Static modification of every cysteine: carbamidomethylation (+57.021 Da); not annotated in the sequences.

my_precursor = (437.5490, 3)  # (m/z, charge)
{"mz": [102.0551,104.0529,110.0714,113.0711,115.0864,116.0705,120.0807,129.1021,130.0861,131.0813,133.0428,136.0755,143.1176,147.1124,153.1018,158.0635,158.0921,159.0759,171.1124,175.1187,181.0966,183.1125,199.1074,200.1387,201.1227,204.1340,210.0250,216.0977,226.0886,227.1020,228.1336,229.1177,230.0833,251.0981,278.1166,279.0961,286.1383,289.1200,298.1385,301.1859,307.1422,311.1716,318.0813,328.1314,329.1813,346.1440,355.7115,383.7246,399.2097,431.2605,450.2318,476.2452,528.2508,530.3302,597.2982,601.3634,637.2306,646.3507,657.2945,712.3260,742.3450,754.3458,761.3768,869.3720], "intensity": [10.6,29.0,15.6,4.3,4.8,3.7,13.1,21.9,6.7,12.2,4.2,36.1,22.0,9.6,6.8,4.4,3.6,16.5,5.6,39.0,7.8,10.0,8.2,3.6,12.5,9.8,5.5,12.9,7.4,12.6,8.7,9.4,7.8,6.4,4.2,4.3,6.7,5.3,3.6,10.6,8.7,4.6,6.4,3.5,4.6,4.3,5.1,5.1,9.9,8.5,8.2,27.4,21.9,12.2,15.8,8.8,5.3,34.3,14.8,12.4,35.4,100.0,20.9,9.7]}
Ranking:
#1 TGGIIDPEESHR (very strong, 99%)
Mods: none; Elemental formula: C54H87N17O21; Precursor error: -0.8 ppm; Protein match: Plectin (PLEC, Q15149); Neutral mass: 1309.625 Da; Specificity: one end was not made by the enzyme
Assigned peaks:
102.06	imm(E)
110.07	imm(H)
131.08	a2
158.09	y1-NH3
159.08	b2
175.12	y1
216.10	b3
228.13	internal GGI
301.19	a4
311.17	b4-H2O
329.18	b4
399.21	y3
528.25	y4
657.29	y5
754.35	y6
869.37	y7

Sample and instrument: In terms of species, the sample is from Homo sapiens. The sample: material: eccrine sweat; clinical group: healthy. The enzyme used for digestion was trypsin. Measured on Q Exactive Plus. Charge deconvolution was applied to those fragments whose charge was readable.